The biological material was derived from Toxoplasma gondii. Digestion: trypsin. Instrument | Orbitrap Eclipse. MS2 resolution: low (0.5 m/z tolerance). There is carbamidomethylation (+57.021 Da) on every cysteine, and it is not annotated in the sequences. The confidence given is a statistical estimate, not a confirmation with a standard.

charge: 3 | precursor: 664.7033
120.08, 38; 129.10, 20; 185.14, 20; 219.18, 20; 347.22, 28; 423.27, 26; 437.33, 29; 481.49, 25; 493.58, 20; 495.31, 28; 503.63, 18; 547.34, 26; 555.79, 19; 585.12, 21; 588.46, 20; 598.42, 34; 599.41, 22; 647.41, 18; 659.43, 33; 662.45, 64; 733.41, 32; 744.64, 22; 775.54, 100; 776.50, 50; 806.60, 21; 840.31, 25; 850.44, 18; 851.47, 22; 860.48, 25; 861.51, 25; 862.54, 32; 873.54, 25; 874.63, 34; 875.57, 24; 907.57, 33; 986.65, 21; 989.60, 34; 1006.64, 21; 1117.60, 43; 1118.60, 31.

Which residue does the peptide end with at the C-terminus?
K, lysine.

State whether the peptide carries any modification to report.
Yes (oxidation on M4).

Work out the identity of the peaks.
588.46,y5
659.43,y6 +A
806.60,y7 +F
907.57,y8 +T
1006.64,y9 +V
598.42,y15+++
129.10,b2 +AG
347.22,b4 +AM[Oxidation]
873.54,b8
437.33,b8++
986.65,b9 +L
585.12,b11-H2O++
120.08,immonium F

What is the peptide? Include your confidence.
{"AGAM[Oxidation]RQELLVTFASQIIK": "secure, 99%"}

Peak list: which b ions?
b2, b4, b8 and b9.

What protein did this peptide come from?
Myosin head (Motor domain) domain-containing protein (TGME49_291020, S8F3J9), residues 1601 to 1618.

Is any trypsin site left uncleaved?
Cleavage did not occur after R5; the total is 1.

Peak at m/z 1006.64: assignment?
m/z 1006.64, ion y9, the last 9 residues (VTFASQIIK), charge 1+.